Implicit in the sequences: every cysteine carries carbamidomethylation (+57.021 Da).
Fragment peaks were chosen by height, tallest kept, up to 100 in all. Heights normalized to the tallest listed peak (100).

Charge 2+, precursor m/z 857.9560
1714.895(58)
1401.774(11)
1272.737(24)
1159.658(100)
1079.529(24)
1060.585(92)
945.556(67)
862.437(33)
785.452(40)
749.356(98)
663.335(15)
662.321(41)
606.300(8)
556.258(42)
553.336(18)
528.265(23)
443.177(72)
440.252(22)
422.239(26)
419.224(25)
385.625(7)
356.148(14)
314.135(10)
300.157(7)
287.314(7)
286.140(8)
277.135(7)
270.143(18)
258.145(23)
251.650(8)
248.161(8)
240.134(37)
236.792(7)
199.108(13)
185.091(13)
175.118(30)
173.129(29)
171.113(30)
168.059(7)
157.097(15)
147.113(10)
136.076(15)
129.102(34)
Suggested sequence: SPEELVDGMIEVLKR (99%)
PTMs: none | Molecular formula: C74H127N19O25S | Calculated monoisotopic mass: 1713.8971 Da | Error: +0.2 ppm | Intensity explained: 48% | Backbone bonds with an ion: 7 of 14 | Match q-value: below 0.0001 | From protein: HTH tetR-type domain-containing protein (NVIE_026020, A0A060HN00) | Location: 79-93 | Protein's organism: Nitrososphaera viennensis | Precursor neutral mass: 1713.897 Da
Fragment assignments: a2 (157.097), y1 (175.118), b2 (185.091), a3 (286.140), b3 (314.135), int PEE (356.148), b4 (443.177), a5 (528.265), b5 (556.258), y8 (945.556), y9 (1060.585), y10 (1159.658), y11 (1272.737), y12 (1401.774), precursor (1714.895)

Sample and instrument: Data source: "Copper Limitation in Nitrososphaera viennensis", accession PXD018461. In terms of species, the sample is from Nitrososphaera viennensis EN76. Recorded for this sample: strain: EN76; material: cells; treatment: copper limitation (TETA chelator); time: 13 days; extract: TRIzol protein extract. The digest was prepared with trypsin. The instrument was Q Exactive Plus. These are deconvoluted peaks, so an ion of higher charge, the precursor included, can appear at its 1+ m/z.